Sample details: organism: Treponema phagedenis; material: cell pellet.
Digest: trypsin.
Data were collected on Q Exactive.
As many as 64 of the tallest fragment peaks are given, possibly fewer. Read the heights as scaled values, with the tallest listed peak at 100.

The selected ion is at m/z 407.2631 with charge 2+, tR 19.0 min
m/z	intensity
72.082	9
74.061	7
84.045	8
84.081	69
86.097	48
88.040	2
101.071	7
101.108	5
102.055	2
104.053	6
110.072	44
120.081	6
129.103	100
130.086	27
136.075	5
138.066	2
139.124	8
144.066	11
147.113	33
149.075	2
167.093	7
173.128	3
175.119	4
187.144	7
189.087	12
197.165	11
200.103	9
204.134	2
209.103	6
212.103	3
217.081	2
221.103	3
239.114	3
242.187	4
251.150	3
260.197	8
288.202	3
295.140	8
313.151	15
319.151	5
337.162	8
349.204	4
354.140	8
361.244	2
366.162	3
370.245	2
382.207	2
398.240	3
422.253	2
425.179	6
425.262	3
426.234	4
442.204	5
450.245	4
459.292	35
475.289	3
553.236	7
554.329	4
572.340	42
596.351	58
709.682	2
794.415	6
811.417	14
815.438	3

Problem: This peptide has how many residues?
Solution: Number of residues: 7.

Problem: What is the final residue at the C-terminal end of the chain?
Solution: Lysine (K).

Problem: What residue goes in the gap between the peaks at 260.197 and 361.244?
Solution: Delta = 101.047; match: threonine (T) (residue mass 101.048).

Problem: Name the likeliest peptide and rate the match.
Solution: KIPNTIK
Est. probability: 99%

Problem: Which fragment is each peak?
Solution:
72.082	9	unknown
74.061	7	Imm-T
84.045	8	unknown
84.081	69	Imm-K-NH3
86.097	48	Imm-L/I
88.040	2	unknown
101.071	7	unknown
101.108	5	a1
102.055	2	unknown
104.053	6	unknown
110.072	44	unknown
120.081	6	unknown
129.103	100	y1-H2O
130.086	27	y1-NH3
136.075	5	unknown
138.066	2	unknown
139.124	8	unknown
144.066	11	unknown
147.113	33	y1
149.075	2	unknown
167.093	7	unknown
173.128	3	unknown
175.119	4	unknown
187.144	7	unknown
189.087	12	unknown
197.165	11	unknown
200.103	9	unknown
204.134	2	unknown
209.103	6	unknown
212.103	3	unknown
217.081	2	unknown
221.103	3	unknown
239.114	3	unknown
242.187	4	b2
251.150	3	unknown
260.197	8	y2
288.202	3	unknown
295.140	8	PNT-H2O internal
313.151	15	PNT internal
319.151	5	unknown
337.162	8	unknown
349.204	4	unknown
354.140	8	unknown
361.244	2	y3
366.162	3	unknown
370.245	2	unknown
382.207	2	unknown
398.240	3	unknown
422.253	2	unknown
425.179	6	unknown
425.262	3	unknown
426.234	4	IPNT internal
442.204	5	unknown
450.245	4	unknown
459.292	35	unknown
475.289	3	y4
553.236	7	unknown
554.329	4	b5
572.340	42	y5
596.351	58	unknown
709.682	2	unknown
794.415	6	unknown
811.417	14	unknown
815.438	3	unknown

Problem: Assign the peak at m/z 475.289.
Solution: The signal at m/z 475.289 corresponds to y4, namely the last 4 residues (NTIK), charge 1+.

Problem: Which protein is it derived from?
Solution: Penicillin-binding protein 2 (mrdA, A0A0B7GRU3, Treponema phagedenis), residues 117 to 123.

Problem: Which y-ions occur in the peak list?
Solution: y1, y2, y3, y4 and y5.

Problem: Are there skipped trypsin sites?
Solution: Cleavage did not occur after K1; the total is 1.